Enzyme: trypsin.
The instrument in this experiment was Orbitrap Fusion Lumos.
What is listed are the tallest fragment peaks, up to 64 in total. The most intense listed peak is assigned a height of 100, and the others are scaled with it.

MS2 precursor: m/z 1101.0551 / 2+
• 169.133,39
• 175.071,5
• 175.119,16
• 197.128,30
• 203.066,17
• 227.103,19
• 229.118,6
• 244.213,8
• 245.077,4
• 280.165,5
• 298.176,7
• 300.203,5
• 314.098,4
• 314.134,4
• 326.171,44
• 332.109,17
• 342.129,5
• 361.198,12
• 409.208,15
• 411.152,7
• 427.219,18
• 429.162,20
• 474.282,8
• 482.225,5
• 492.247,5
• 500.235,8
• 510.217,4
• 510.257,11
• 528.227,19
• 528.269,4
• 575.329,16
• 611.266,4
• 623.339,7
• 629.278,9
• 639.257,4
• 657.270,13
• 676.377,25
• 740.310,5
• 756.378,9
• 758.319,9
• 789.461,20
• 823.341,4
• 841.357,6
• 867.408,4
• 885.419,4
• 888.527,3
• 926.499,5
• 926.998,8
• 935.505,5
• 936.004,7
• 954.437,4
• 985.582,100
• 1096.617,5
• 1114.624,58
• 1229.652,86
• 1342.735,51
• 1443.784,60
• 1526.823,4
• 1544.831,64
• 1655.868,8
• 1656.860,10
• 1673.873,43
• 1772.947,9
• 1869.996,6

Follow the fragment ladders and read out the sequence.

Precursor m/z 1101.0551, charge 2+, neutral mass 2200.096 Da.

y series | from C-terminus | start H2O + H+ (19.018):
y1 175.119: +156.101 = R
y2 361.198: +186.079 = W
y3 474.282: +113.084 = L/I
y4 575.329: +101.047 = T
y5 676.377: +101.048 = T
y6 789.461: +113.084 = L/I
y7 888.527: +99.066 = V
y8 985.582: +97.055 = P
y9 1114.624: +129.042 = E
y10 1229.652: +115.028 = D
y11 1342.735: +113.083 = L/I
y12 1443.784: +101.049 = T
y13 1544.831: +101.047 = T
y14 1673.873: +129.042 = E
y15 1772.947: +99.074 = V
y16 1869.996: +97.049 = P
From the end of the y ladder to the whole peptide (MH+): 331.11 = residues left unassigned

Reading from the N-terminal end, the b series starts at a proton (1.007):
b2 203.066: +202.059 = a gap consistent with A + M, or D + S
b3 332.109: +129.043 = E
b4 429.162: +97.053 = P
b5 528.227: +99.065 = V
b6 657.270: +129.043 = E
b7 758.319: +101.049 = T

Combined: (202.059 Da)EPVETTLDEPVLTTLWR. These steps give only the mass of each gap. Any L could be I.

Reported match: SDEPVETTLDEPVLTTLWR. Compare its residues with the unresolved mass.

Gap 202.059 -> SD (202.059)
Calculated mass 2200.090 Da; observed 2200.096 Da.

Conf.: 0.99
Identified fragments:
| m/z | ion |
|---|---|
| 175.119 | y1 |
| 361.198 | y2 |
| 474.282 | y3 |
| 575.329 | y4 |
| 676.377 | y5 |
| 789.461 | y6 |
| 888.527 | y7 |
| 985.582 | y8 |
| 1114.624 | y9 |
| 1229.652 | y10 |
| 1342.735 | y11 |
| 1443.784 | y12 |
| 1544.831 | y13 |
| 1673.873 | y14 |
| 1772.947 | y15 |
| 1869.996 | y16 |
| 935.505 | y16^2+ |
| 203.066 | b2 |
| 332.109 | b3 |
| 429.162 | b4 |
| 528.227 | b5 |
| 657.270 | b6 |
| 758.319 | b7 |
| 1096.617 | y9-18 |
| 1526.823 | y13-18 |
| 1655.868 | y14-18 |
| 1656.860 | y14-17 |
| 926.499 | y16-18^2+ |
| 314.098 | b3-18 |
| 411.152 | b4-18 |
| 510.217 | b5-18 |
| 639.257 | b6-18 |
| 740.310 | b7-18 |
| 841.357 | b8-18 |
| 954.437 | b9-18 |
| 175.071 | a2 |
| 500.235 | a5 |
| 629.278 | a6 |
| 169.133 | int(PV-28) |
| 197.128 | int(PV) |
| 227.103 | int(EP) |
| 229.118 | int(VE) |
| 245.077 | int(DE) |
| 326.171 | int(EPV) |
| 342.129 | int(DEP) |
| 427.219 | int(PVET) |
| 528.269 | int(PVETT) |
| 926.998 | y16-18^2+ isotope |
| 936.004 | y16^2+ isotope |